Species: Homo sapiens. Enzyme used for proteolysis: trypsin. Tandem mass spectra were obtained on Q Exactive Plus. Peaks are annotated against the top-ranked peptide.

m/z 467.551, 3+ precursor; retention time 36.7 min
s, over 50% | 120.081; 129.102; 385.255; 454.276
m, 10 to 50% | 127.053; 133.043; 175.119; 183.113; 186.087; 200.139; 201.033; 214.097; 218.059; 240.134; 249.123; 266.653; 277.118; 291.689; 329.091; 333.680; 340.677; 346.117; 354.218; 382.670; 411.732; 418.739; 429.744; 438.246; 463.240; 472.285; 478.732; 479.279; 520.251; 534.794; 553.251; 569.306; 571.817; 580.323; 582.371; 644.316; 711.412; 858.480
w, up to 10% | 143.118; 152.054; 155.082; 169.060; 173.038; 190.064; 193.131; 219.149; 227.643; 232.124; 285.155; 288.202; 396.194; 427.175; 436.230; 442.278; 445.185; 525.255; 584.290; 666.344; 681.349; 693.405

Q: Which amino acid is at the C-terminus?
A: Arginine, R.

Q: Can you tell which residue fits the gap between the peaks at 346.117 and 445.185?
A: Subtraction gives 99.068, which matches the residue mass of valine (V) (99.068).

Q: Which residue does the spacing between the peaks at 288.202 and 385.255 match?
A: The peaks are 97.053 apart, matching proline (P) with residue mass 97.053.

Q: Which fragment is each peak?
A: y1 +R 175.119 | y2 +L 288.202 | y3 +P 385.255 | y3^2 193.131 | y5^2 +KS[Phospho] 340.677 | y7^2 +FE 478.732 | b2 +C[Carbamidomethyl]G 218.059 | b3 +Q 346.117 | b4 +V 445.185 | y4-H3PO4 454.276 | y4-H3PO4^2 227.643 | y5-H3PO4 582.371 | y5-H3PO4^2 291.689 | y6-H3PO4 711.412 | y6-H2O^2 396.194 | y7-H3PO4 858.480 | y7-H3PO4^2 429.744 | y8-H3PO4^2 479.279 | y10-H3PO4^2 571.817 | b3-NH3 329.091 | b4-H2O 427.175 | a1 133.043 | a2 190.064 | GQ internal 186.087 | FE-CO internal 249.123 | FE internal 277.118 | GQV internal 285.155 | imm. F 120.081

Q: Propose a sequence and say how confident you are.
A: C[Carbamidomethyl]GQVFEKS[Phospho]PLR
Confidence in the match: 0.99

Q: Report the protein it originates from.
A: Large ribosomal subunit protein eL20 (RPL18A, Q02543), residues 64 to 74.

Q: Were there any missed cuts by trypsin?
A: 1, on the C-terminal side of K7.